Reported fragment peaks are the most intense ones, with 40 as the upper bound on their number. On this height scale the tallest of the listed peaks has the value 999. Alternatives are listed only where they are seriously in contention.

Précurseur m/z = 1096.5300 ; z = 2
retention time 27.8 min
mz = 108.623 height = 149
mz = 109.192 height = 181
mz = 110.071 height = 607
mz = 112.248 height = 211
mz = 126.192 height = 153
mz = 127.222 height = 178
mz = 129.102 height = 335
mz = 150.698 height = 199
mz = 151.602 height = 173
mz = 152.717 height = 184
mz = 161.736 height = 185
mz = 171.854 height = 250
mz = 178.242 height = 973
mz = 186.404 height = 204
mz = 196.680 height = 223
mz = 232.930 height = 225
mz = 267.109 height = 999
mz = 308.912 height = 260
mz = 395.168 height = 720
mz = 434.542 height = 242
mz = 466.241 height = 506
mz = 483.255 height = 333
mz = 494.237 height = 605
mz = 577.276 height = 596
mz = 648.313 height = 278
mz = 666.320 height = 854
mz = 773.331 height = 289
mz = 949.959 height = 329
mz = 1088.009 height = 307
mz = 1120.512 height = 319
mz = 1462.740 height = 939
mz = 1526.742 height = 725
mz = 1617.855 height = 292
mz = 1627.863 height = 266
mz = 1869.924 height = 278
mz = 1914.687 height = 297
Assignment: HEGAVTAPGTNLHFSEHLM[Oxidation]K
Confidence: good
Precursor mass error: -1.2 ppm | Intensity explained: 59% | Bonds covered: 5 of 19
Fragment assignments:
mz = 108.623 height = 149 id = unassigned
mz = 109.192 height = 181 id = unassigned
mz = 110.071 height = 607 id = H immonium
mz = 112.248 height = 211 id = unassigned
mz = 126.192 height = 153 id = unassigned
mz = 127.222 height = 178 id = unassigned
mz = 129.102 height = 335 id = y1-H2O
mz = 150.698 height = 199 id = unassigned
mz = 151.602 height = 173 id = unassigned
mz = 152.717 height = 184 id = unassigned
mz = 161.736 height = 185 id = unassigned
mz = 171.854 height = 250 id = unassigned
mz = 178.242 height = 973 id = unassigned
mz = 186.404 height = 204 id = unassigned
mz = 196.680 height = 223 id = unassigned
mz = 232.930 height = 225 id = unassigned
mz = 267.109 height = 999 id = b2
mz = 308.912 height = 260 id = unassigned
mz = 395.168 height = 720 id = b4
mz = 434.542 height = 242 id = unassigned
mz = 466.241 height = 506 id = a5
mz = 483.255 height = 333 id = int(PGTNL)
mz = 494.237 height = 605 id = b5
mz = 577.276 height = 596 id = b6-H2O
mz = 648.313 height = 278 id = b7-H2O
mz = 666.320 height = 854 id = b7
mz = 773.331 height = 289 id = unassigned
mz = 949.959 height = 329 id = b18^2
mz = 1088.009 height = 307 id = prec-NH3^2
mz = 1120.512 height = 319 id = unassigned
mz = 1462.740 height = 939 id = y13-CH4SO
mz = 1526.742 height = 725 id = y13
mz = 1617.855 height = 292 id = unassigned
mz = 1627.863 height = 266 id = unassigned
mz = 1869.924 height = 278 id = unassigned
mz = 1914.687 height = 297 id = unassigned

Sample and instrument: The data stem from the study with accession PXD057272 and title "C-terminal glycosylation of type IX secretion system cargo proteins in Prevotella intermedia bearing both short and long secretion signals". The origin of the sample is Prevotella intermedia ATCC 25611 = DSM 20706. The sample: strain: ATCC 25611; medium: brain-heart infusion and tryptic soy broth with hemin, vitamin K and cysteine; time: 24 h growth. Cleavage enzyme: trypsin. MS/MS acquired on Orbitrap Fusion Lumos.